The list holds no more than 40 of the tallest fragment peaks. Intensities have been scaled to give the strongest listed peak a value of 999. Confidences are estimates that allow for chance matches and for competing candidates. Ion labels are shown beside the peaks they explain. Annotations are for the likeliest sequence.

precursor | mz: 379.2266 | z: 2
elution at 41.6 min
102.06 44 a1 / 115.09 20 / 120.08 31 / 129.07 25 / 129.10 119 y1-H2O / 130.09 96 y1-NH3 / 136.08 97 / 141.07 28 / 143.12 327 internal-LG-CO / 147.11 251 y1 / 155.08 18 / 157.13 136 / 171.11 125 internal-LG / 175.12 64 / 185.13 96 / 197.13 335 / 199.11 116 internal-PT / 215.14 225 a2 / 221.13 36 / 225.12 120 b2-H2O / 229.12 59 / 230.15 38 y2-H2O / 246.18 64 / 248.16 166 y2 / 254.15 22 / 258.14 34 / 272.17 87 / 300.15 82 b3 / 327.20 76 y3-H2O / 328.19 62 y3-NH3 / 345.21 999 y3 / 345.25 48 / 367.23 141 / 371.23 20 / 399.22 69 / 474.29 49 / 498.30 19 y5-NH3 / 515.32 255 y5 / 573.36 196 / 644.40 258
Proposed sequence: ELGIPTK
Match probability: 0.99
Modifications: none
Molecular formula: C34H60N8O11
Precursor mass error: +0.6 ppm
Cleavages seen: 5 of 6
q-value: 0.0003
From protein: MPN domain-containing protein (AXG93_2930s1010, A0A176VQB3)
Taxon: Marchantia polymorpha
Order not shown by the fragments: E1-L2

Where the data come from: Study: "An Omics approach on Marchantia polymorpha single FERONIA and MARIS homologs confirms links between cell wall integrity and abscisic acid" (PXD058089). Species: Marchantia polymorpha. Experimental condition: run type: fraction series; material: thallus with rhizoids; pooled conditions: Tak-1, Tak-2, Mpfer-1, Mpmri-1; extract: strong cation exchange fractionation; fraction: SCX fraction 6. Protease for the digest: trypsin. Fragment spectra were generated by HCD and measured on Q Exactive Plus.